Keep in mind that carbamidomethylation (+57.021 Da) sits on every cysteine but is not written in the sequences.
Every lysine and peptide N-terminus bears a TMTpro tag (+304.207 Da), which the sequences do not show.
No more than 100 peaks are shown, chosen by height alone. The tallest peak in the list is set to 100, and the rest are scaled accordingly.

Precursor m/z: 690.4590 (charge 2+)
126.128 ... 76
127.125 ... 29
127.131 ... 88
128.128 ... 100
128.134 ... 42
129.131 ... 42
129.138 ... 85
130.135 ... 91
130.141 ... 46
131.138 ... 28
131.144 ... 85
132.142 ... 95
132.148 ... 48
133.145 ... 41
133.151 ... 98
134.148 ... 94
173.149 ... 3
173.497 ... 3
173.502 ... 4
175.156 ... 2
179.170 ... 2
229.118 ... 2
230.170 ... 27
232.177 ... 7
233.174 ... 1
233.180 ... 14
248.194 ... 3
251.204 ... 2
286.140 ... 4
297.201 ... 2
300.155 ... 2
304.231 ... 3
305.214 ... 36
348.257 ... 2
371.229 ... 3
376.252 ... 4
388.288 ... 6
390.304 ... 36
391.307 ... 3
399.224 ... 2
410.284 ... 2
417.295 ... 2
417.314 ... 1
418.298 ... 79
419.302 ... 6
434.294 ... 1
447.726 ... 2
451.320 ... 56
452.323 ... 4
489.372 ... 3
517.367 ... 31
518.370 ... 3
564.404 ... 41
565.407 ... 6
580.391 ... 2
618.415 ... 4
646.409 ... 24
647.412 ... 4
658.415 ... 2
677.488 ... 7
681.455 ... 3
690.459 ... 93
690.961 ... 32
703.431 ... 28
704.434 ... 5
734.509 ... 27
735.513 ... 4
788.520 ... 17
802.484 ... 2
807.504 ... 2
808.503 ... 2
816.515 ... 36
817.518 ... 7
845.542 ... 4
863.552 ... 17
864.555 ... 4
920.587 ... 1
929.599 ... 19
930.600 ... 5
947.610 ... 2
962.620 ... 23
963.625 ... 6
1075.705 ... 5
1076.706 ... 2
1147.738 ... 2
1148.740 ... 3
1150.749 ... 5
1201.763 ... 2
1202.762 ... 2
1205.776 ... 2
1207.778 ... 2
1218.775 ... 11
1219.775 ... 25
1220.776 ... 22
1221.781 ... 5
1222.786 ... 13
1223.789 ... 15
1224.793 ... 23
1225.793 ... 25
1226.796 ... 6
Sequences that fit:
1. IVEGILK, fairly high
PTMs: only the fixed ones
Elemental formula: C52[13C]14H116N10[15N]4O16
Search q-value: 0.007
Precursor neutral mass: 1378.903 Da
Residues the ladder does not order: none
Assigned peaks: reporter = 126.13 | reporter = 127.13 | reporter = 127.13 | reporter = 128.13 | reporter = 128.13 | reporter = 129.13 | reporter = 129.14 | reporter = 130.14 | reporter = 130.14 | reporter = 131.14 | reporter = 131.14 | reporter = 132.14 | reporter = 132.15 | reporter = 133.15 | reporter = 133.15 | reporter = 134.15 | internal VE = 229.12 | internal VEG = 286.14 | internal EGI = 300.16 | tag ion = 305.21 | a1 = 390.30 | a1 isotope = 391.31 | internal VEGI = 399.22 | b1 = 418.30 | b1 isotope = 419.30 | y1-NH3 = 434.29 | y1 = 451.32 | y1 isotope = 452.32 | a2 = 489.37 | b2 = 517.37 | b2 isotope = 518.37 | y2 = 564.40 | y2 isotope = 565.41 | a3 = 618.42 | b3 = 646.41 | b3 isotope = 647.41 | y3 = 677.49 | prec-H2O++ = 681.46 | prec++ = 690.46 | prec++ isotope = 690.96 | b4 = 703.43 | b4 isotope = 704.43 | y4 = 734.51 | y4 isotope = 735.51 | a5 = 788.52 | b5 = 816.52 | b5 isotope = 817.52 | y5-H2O = 845.54 | y5 = 863.55 | y5 isotope = 864.56 | b6 = 929.60 | b6 isotope = 930.60 | y6 = 962.62 | y6 isotope = 963.63

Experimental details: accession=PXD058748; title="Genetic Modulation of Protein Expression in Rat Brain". The sample was taken from Rattus norvegicus. The protease used was trypsin. Spectra were acquired by HCD fragmentation; the instrument was Orbitrap Fusion.